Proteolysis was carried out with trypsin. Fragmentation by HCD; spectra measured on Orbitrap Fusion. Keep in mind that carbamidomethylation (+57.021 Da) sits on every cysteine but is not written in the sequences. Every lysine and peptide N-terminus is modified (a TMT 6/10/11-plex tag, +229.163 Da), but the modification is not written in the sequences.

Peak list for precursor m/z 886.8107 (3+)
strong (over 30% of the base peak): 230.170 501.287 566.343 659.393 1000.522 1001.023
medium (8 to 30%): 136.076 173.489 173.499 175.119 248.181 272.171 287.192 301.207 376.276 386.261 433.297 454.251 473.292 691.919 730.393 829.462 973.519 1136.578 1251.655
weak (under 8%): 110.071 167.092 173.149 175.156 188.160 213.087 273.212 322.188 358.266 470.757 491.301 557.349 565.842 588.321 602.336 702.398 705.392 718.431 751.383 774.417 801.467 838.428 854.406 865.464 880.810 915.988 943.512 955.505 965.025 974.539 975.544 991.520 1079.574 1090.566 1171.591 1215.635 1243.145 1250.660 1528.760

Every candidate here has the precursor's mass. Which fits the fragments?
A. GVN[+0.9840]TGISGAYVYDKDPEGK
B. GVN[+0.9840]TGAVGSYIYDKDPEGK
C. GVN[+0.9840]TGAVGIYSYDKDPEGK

Option B: GVN[+0.9840]TGAVGSYIYDKDPEGK. Matched b and y fragment ions: 12 for A, 17 for B and 15 for C.

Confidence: 99%
Labelled peaks: 376.276 y1 | 433.297 y2 | 659.393 y4 | 774.417 y5 | 566.343 y6^2+ | 705.392 y8^2+ | 965.025 y13^2+ | 1079.574 y16^2+ | 287.192 b1 | 386.261 b2 | 501.287 b3 | 602.336 b4 | 730.393 b6 | 829.462 b7 | 973.519 b9 | 1136.578 b10 | 1000.522 b15^2+ | 955.505 b9-H2O | 991.520 b15-H2O^2+ | 358.266 a2 | 473.292 a3 | 702.398 a6 | 801.467 a7 | 880.810 p-H2O^3+ | 213.087 int DP | 588.321 int DKD | 751.383 int YDKD | 136.076 imm(Y) | 230.170 cleaved tag | 1001.023 b15^2+ isotope